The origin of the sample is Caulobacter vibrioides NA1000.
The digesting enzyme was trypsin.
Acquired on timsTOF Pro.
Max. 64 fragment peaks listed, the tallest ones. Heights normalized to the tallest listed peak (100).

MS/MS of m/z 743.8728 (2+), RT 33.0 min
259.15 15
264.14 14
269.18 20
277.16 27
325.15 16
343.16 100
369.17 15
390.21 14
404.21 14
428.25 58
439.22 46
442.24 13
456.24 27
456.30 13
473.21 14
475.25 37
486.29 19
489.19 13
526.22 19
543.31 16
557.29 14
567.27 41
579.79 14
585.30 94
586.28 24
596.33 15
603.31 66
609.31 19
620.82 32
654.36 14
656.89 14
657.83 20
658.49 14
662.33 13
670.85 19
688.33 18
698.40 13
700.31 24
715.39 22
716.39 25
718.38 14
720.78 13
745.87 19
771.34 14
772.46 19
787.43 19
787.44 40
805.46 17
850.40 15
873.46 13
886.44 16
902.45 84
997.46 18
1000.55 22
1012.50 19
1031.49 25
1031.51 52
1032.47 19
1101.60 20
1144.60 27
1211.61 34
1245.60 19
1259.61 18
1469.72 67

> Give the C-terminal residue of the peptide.
E (glutamate).

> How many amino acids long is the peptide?
Residues: 13.

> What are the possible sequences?
LNDLEDALQQAKE
Match probability: 99%

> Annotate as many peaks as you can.
325.15 b3-H2O
343.16 b3
428.25 a4
439.22 b4-NH3
456.24 b4
475.25 y4
557.29 a5
585.30 b5
586.28 y5-NH3
603.31 y5
700.31 b6
716.39 y6
771.34 b7
787.43 y7
902.45 y8
1012.50 b9
1031.51 y9
1144.60 y10
1211.61 b11
1259.61 y11

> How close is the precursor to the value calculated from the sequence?
Calculation gives m/z 743.8728, hence an error of 0.0 ppm.

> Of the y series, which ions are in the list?
y4, y5, y6, y7, y8, y9, y10 and y11.

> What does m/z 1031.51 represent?
The ion observed at m/z 1031.51 is y9. It represents the last 9 residues (EDALQQAKE), charge 1+.

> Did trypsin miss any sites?
1, namely after K12.